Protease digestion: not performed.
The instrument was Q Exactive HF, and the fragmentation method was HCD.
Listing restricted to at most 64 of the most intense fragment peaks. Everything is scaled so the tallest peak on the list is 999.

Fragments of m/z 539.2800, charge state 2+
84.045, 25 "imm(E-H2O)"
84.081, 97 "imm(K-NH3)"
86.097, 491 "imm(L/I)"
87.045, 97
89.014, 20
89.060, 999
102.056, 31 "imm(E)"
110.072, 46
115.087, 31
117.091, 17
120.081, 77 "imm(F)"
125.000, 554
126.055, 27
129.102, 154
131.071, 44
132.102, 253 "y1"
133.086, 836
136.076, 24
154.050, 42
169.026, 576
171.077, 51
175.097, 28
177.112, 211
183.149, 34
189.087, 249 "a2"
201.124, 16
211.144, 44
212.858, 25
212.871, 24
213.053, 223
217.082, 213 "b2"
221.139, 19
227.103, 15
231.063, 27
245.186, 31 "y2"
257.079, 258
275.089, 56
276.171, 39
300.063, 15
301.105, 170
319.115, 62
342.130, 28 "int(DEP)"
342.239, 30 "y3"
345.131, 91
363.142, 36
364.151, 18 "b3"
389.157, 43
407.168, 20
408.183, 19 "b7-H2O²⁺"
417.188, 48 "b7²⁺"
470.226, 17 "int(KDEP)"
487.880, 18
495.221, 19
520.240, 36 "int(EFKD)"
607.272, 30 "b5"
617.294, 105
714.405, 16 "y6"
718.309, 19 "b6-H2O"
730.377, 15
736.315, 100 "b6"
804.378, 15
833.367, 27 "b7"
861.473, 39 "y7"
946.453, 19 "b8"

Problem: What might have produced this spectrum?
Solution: {"SEFKDEPLL": 0.99}

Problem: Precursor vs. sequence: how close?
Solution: The calculated m/z is 539.2768, so the error is +6.0 ppm.

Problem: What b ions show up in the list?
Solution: b2, b3, b5, b6, b7 and b8.

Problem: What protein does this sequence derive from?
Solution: Phosphatidylinositol 3,4,5-trisphosphate-dependent Rac exchanger 2 protein (PREX2, Q70Z35), residues 552 to 560.

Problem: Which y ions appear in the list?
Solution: y1, y2, y3, y6 and y7.